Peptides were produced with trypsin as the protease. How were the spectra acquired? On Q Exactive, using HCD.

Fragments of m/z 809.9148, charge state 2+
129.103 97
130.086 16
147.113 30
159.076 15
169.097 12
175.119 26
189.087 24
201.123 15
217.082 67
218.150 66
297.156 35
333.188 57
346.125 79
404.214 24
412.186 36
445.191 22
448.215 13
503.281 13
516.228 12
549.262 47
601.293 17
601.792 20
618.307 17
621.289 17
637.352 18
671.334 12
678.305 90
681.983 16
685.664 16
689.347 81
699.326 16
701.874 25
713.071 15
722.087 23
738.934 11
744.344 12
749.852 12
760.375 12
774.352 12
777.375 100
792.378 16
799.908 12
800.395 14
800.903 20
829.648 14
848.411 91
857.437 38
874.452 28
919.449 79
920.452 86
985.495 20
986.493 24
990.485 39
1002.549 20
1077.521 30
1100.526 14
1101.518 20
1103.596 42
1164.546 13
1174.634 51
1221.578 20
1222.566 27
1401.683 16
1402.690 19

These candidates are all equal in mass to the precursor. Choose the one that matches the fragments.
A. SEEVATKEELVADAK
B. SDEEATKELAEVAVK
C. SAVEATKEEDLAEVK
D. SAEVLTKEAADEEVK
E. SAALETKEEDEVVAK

A, that is, SEEVATKEELVADAK.

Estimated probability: 99%
Peaks accounted for:
129.103 → y1-H2O
130.086 → y1-NH3
147.113 → y1
189.087 → a2
201.123 → y2-NH3
217.082 → b2
218.150 → y2
346.125 → b3
404.214 → y4
445.191 → b4
503.281 → y5
516.228 → b5
637.352 → y12++
701.874 → y13++
800.903 → precursor-H2O++
874.452 → y8
1002.549 → y9
1103.596 → y10
1174.634 → y11
1401.683 → b13
1402.690 → b13 isotope